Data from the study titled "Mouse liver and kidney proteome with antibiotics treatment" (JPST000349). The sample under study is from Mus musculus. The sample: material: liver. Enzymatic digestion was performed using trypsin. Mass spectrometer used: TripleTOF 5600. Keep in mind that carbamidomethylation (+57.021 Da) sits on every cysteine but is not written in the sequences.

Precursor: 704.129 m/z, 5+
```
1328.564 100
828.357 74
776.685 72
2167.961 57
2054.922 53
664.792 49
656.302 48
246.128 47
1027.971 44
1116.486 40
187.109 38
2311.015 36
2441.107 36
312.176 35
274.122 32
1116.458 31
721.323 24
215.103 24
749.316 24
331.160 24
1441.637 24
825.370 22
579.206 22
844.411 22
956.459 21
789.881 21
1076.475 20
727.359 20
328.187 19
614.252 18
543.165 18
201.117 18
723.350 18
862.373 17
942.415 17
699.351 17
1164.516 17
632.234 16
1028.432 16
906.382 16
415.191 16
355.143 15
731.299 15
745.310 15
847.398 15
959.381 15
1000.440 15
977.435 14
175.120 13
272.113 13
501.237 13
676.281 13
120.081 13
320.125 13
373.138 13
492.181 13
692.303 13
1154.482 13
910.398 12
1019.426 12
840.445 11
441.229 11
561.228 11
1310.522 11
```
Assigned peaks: [(175.120, "y1 +R"), (312.176, "y2 +H"), (441.229, "y3 +E"), (656.302, "y5 +QS"), (828.357, "y7 +GD"), (956.459, "y8 +K"), (1116.486, "y9 +C"), (1328.564, "y11 +PD"), (664.792, "y11^2+"), (1441.637, "y12 +L"), (721.323, "y12^2+"), (825.370, "y14^2+ +AH"), (942.415, "y16^2+ +SF"), (2054.922, "y18 +GN"), (1027.971, "y18^2+"), (2167.961, "y19 +L"), (723.350, "y19^3+"), (1164.516, "y20^2+ +C"), (776.685, "y20^3+"), (2441.107, "y21 +I"), (847.398, "y22^3+ +V"), (215.103, "b2 +DV"), (328.187, "b3 +L"), (906.382, "b9"), (977.435, "b10 +A"), (1076.475, "b11 +V"), (1019.426, "y18-NH3^2+"), (2311.015, "y20-NH3"), (187.109, "a2"), (246.128, "int IC-CO"), (274.122, "int IC"), (320.125, "int DGF"), (120.081, "imm F")]
Proposed peptides:
- DVLSGDGFDAVICLGNSFAHLPDCKGDQSEHR [99%]
Modifications: only the fixed ones | Calculated monoisotopic mass: 3515.5834 Da | Share of listed intensity explained: 68% | Backbone bonds with an ion: 19 of 31 | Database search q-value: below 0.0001 | Protein's organism: Mus musculus | Neutral mass: 3515.609 Da